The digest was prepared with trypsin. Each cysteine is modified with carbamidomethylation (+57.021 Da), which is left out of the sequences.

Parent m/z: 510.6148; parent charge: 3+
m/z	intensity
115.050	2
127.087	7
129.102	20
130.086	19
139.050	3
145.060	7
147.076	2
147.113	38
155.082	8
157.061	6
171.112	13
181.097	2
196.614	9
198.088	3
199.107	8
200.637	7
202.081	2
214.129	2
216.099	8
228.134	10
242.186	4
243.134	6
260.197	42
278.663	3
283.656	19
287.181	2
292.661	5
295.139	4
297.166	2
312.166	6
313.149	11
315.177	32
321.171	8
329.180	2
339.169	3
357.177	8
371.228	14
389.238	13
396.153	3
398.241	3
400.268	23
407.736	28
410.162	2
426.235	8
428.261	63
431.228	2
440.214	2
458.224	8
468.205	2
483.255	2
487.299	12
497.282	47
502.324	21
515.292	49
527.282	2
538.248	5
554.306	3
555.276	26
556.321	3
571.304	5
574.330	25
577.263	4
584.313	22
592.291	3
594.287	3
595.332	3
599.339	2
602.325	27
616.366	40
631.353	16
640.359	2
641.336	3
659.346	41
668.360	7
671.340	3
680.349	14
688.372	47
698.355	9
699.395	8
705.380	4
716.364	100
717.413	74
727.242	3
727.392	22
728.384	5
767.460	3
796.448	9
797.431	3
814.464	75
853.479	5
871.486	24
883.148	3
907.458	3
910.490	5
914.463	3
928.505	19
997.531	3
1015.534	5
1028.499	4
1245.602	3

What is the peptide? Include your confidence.
RGTLSSGGPTNLEIK
P(correct): 99%

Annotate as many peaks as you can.
716.364 b(8) | 814.464 y(7) | 717.413 y(6) | 428.261 b(4) | 515.292 b(5) | 497.282 b(5)-H2O | 688.372 a(8) | 260.197 y(2) | 659.346 b(7) | 616.366 y(5) | 147.113 y(1) | 315.177 b(3) | 407.736 y(7)++ | 602.325 b(6) | 555.276 PTNLE internal | 574.330 a(6) | 871.486 y(8) | 400.268 a(4) | 584.313 b(6)-H2O | 502.324 y(4) | 129.102 y(1)-H2O | 928.505 y(9) | 130.086 y(1)-NH3 | 631.353 a(7) | 371.228 y(3)-H2O | 389.238 y(3) | 171.112 PT-CO internal | 487.299 a(5) | 313.149 PTN internal | 228.134 NL internal | 796.448 y(7)-H2O | 698.355 b(8)-H2O | 699.395 y(6)-H2O | 426.235 PTNL internal | 155.082 GP internal | 321.171 b(7)-H2O++ | 216.099 TN internal | 458.224 TNLE internal | 199.107 PT internal | 357.177 NLE internal | 145.060 SG internal | 127.087 GP-CO internal | 668.360 PTNLEI internal | 243.134 LE internal | 571.304 b(12)++ | 1015.534 y(10) | 292.661 b(6)-H2O++ | 853.479 y(8)-H2O | 910.490 y(9)-H2O | 295.139 PTN-H2O internal | 1028.499 b(11) | 242.186 y(2)-H2O | 797.431 y(7)-NH3 | 198.088 TN-H2O internal | 914.463 b(10) | 997.531 y(10)-H2O | 641.336 b(7)-H2O | 202.081 SGG internal | 115.050 GG internal | 329.180 TNL internal | 297.166 b(3)-H2O | 287.181 a(3) | 214.129 b(2) | 599.339 y(5)-NH3 | 181.097 PT-H2O internal

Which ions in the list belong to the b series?
b2, b3, b4, b5, b6, b7, b8, b10, b11 and b12.